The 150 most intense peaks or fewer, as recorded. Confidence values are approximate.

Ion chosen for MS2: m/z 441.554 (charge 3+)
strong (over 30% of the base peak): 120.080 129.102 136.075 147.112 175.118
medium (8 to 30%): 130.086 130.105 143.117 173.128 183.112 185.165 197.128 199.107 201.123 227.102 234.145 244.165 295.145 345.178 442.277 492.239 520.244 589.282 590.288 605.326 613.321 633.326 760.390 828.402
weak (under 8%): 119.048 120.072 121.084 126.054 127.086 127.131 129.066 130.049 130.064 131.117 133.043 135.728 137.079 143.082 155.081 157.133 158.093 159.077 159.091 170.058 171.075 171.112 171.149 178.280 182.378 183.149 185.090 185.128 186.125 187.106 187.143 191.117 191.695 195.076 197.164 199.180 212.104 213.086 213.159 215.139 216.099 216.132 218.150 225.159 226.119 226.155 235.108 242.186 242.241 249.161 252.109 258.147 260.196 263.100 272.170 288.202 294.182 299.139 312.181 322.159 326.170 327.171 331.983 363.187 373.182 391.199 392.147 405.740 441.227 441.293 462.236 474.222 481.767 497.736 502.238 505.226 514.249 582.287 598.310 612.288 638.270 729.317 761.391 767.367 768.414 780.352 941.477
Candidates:
1. KFDELTPEESK (prob. 99%)
Theoretical neutral mass: 1321.6402 Da; Explained intensity: 39%; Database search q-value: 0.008; Order not fixed by the main ion series: K1-D3
Fragment ions:
- 147.11: y1
- 234.15: y2
- 363.19: y3
- 492.24: y4
- 589.28: y5
- 295.15: y5++
- 391.20: b3
- 520.24: b4
- 633.33: b5
- 129.10: y1-H2O
- 130.09: y1-NH3
- 216.13: y2-H2O
- 345.18: y3-H2O
- 474.22: y4-H2O
- 373.18: b3-H2O
- 502.24: b4-H2O
- 252.11: b4-NH3++
- 605.33: a5
- 392.15: int. FDE
- 505.23: int. FDEL
- 120.08: imm F
- 121.08: imm F isotope
- 590.29: y5 isotope

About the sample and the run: The digesting enzyme was trypsin. Instrument for these spectra: Orbitrap Fusion Lumos.